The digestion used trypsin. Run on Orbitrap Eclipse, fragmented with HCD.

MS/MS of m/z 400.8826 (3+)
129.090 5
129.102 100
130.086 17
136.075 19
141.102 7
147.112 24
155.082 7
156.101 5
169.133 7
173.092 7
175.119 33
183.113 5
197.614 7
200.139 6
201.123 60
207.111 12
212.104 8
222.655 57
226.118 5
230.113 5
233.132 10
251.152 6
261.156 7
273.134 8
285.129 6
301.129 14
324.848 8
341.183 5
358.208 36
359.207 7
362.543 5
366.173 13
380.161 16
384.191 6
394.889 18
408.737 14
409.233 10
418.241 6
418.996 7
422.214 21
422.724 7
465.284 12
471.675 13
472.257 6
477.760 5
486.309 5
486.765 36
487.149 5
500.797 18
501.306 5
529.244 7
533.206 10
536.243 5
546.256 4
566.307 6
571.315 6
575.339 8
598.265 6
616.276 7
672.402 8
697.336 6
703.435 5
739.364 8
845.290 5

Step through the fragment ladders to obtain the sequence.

The precursor ion at m/z 400.8826 carries charge 3+, so its neutral mass is 1199.626 Da.

y-ion ladder, read starting at the C-terminus, from H2O plus a proton (19.018):
y1 147.112: +128.094 = K
y2 261.156: +114.044 = N
y3 358.208: +97.052 = P
y4 486.309: +128.101 = K
y? 672.402: +186.093 = maybe W, or S + V; order not shown
Step from the final y ion to the whole peptide (MH+): 528.23 = a gap (residues unknown)

b-ion series, N-terminus onward, starting at 1.007 (a proton):
b? 366.173: +365.166 = a gap (residues unknown)
b? 529.244: +163.071 = Y
b? 616.276: +87.032 = S

b 616.276 plus y 486.309 differs from the neutral mass plus two protons by 99.06 = V

Sequence with mass gaps: [365.166]YSVKPNK.

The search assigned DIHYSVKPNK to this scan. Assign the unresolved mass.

DIH accounts for the 365.166 gap (calc. 365.170).
The whole peptide comes to 1199.630 Da, against 1199.626 measured.

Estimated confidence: secure, 99%
Fragment ions: y1-18 = 129.102; y1-17 = 130.086; Y immonium = 136.075; y1 = 147.112; a2 = 201.123; y2 = 261.156; y8^3+ = 324.848; y3-17 = 341.183; y3 = 358.208; y9^3+ = 362.543; b3 = 366.173; y7-18^2+ = 409.233; y7^2+ = 418.241; b7^2+ = 422.214; y8-18^2+ = 477.760; y4 = 486.309; y8^2+ = 486.765; b4 = 529.244; b5-18 = 598.265; b5 = 616.276; y6 = 672.402; b6-18 = 697.336